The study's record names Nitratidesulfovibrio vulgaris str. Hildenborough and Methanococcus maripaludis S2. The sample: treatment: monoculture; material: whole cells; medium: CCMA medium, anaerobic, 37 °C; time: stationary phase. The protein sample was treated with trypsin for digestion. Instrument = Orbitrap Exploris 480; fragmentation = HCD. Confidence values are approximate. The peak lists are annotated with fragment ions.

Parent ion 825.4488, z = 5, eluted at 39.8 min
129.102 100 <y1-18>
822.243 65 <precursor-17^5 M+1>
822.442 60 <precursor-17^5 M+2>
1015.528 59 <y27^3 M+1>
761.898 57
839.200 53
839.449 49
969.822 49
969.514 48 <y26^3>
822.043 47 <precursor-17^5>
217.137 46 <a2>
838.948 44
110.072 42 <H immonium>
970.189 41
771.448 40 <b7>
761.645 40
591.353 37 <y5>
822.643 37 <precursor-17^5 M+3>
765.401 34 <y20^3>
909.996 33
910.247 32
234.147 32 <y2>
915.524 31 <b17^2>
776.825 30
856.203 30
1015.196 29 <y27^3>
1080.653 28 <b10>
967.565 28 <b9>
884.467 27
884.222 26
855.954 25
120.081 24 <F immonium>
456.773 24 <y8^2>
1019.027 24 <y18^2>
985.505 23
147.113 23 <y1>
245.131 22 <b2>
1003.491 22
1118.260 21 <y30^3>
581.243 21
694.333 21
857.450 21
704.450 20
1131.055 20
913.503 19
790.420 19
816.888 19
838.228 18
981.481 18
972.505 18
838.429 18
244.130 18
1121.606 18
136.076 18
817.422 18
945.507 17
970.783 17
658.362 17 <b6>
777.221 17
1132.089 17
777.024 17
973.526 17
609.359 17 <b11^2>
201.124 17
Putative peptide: MLDKGLIPVIHGDIVIDEKTDNFKIFSGDHALPFLSK
Confidence in the match: 0.90
Runners-up: none
Calculated mass: 4122.1864 Da | Precursor error: +5.1 ppm | Bonds covered: 12 of 36 | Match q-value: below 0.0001 | From protein: Isopentenyl phosphate kinase (MMP1645, Q6LWR2) | Protein's organism: Methanococcus maripaludis | Order not shown by the fragments: M1-L2, D3-L6, P8-V9, G12-D17, E18-K19, T20-D29, H30-L32, P33-L35